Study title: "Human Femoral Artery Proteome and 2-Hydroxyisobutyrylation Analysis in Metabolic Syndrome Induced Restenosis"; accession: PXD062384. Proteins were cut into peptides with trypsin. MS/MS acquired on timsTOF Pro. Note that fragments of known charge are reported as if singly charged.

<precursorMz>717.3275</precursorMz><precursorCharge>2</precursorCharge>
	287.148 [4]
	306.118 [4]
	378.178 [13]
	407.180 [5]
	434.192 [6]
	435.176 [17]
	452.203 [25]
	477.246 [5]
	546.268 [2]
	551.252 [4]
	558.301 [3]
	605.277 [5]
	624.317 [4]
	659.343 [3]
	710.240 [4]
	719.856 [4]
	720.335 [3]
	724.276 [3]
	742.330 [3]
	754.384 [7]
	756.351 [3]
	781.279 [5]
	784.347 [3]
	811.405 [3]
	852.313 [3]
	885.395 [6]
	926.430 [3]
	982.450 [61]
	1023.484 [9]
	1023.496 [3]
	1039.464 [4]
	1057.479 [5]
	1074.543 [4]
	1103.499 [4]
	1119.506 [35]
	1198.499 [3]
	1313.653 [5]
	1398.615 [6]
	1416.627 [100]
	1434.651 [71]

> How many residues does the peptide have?
The peptide has 11 residues.

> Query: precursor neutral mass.
1432.640 Da; that is (m/z − 1.00728) times 2.

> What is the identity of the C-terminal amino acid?
Lysine, written K.

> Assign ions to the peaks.
m/z 378.18: y3
m/z 477.25: y4
m/z 624.32: y5
m/z 784.35: y6
m/z 885.40: y7
m/z 982.45: y8
m/z 1119.51: y9
m/z 452.20: b3
m/z 551.25: y9-18^2
m/z 434.19: b3-18
m/z 435.18: b3-17
m/z 1198.50: b9-18
m/z 287.15: a2
m/z 605.28: int. PTC(cam)FV

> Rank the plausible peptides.
QWHPTC(cam)FVC(cam)AK [0.99]

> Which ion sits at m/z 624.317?
Ion: y5. m/z: 624.317. Corresponds to the last 5 residues (FVCAK), charge 1+.

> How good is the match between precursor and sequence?
Calculation gives m/z 717.3263, hence an error of +1.7 ppm.

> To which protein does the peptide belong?
LIM and cysteine-rich domains protein 1 (LMCD1, Q9NZU5), residues 267 to 277.

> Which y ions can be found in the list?
y3, y4, y5, y6, y7, y8 and y9.